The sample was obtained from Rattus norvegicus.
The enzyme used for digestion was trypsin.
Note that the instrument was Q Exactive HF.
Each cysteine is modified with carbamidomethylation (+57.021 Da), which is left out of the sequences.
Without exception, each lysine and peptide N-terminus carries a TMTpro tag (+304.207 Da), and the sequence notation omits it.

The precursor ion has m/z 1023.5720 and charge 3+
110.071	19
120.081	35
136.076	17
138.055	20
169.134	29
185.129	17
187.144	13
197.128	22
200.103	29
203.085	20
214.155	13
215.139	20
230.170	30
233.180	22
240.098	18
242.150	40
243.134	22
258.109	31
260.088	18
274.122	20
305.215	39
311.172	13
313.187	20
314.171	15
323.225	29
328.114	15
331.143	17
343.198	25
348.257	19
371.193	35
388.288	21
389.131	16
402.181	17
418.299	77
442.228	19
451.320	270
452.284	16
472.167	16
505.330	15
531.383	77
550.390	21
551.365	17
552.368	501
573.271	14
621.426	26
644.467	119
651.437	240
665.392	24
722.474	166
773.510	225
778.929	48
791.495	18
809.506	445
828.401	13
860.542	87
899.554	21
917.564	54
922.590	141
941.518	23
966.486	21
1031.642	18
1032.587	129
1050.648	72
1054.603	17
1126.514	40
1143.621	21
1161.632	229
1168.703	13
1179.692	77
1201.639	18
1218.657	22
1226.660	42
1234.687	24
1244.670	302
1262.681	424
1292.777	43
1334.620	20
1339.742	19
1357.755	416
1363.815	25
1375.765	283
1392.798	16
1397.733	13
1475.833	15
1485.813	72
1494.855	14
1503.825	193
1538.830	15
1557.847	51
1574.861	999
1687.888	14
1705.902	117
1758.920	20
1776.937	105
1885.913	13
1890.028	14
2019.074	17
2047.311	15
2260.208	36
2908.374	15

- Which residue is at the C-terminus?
  K, that is, lysine.

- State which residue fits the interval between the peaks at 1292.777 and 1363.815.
  The spacing comes out at 71.038. That corresponds to alanine (A), residue mass 71.037.

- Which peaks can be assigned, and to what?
  185.129: internal AL; 187.144: internal TL-CO; 197.128: internal TL-H2O; 200.103: internal QA; 203.085: internal AM; 214.155: internal LQ-CO; 215.139: internal TL; 240.098: internal EQ-H2O; 242.150: internal LQ; 243.134: internal LE; 258.109: internal EQ; 260.088: internal SGD; 274.122: internal AMA; 305.215: cleaved tag; 313.187: internal LQA; 314.171: internal ALE; 331.143: internal QAM; 343.198: internal TLQ; 371.193: internal LEQ; 389.131: internal ESGD; 402.181: internal QAMA; 418.299: b1; 442.228: internal ALEQ; 451.320: y1; 531.383: b2; 552.368: y2; 644.467: b3; 651.437: y3; 722.474: y4; 773.510: b4; 791.495: y5-H2O; 809.506: y5; 860.542: b5; 899.554: b6-H2O; 917.564: b6; 922.590: y6; 1032.587: b7; 1050.648: y7; 1143.621: b8-H2O; 1161.632: b8; 1179.692: y8; 1234.687: a9; 1244.670: b9-H2O; 1262.681: b9; 1292.777: y9; 1357.755: b10-H2O; 1363.815: y10; 1375.765: b10; 1475.833: a11; 1485.813: b11-H2O; 1494.855: y11; 1503.825: b11; 1557.847: b12-NH3; 1574.861: b12; 1687.888: b13-H2O; 1705.902: b13; 1758.920: b14-H2O; 1776.937: b14; 1890.028: b15; 2019.074: b16; 2260.208: b18

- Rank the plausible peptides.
  LLLESGDETLQAMALEQISAVTK
Estimated probability: 99%

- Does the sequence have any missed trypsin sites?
  No missed sites.